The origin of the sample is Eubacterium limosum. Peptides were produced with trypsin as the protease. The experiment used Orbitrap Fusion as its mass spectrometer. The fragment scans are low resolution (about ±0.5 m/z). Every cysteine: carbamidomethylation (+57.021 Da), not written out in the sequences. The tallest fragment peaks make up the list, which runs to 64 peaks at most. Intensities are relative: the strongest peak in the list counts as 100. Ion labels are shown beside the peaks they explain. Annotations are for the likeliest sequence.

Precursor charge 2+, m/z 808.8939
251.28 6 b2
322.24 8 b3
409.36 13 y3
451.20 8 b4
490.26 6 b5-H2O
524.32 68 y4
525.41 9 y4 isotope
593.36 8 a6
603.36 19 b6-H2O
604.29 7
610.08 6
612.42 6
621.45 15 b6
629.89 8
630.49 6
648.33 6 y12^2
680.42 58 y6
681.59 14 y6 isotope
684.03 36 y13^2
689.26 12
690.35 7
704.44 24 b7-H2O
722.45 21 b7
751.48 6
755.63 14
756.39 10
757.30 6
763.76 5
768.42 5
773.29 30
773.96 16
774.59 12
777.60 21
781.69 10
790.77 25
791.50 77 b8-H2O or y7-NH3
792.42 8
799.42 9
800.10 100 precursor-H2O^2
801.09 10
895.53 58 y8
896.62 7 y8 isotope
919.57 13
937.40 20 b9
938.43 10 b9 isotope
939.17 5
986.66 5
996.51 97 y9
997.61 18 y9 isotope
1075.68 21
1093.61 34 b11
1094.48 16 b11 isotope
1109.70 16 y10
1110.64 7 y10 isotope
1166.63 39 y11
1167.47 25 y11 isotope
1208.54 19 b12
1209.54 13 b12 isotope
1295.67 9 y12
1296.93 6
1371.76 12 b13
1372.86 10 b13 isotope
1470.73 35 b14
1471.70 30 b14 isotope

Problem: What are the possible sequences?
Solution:
- SYAEGLTSQGVDYVK [high]

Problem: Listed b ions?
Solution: b2, b3, b4, b6, b7, b9, b11, b12, b13 and b14.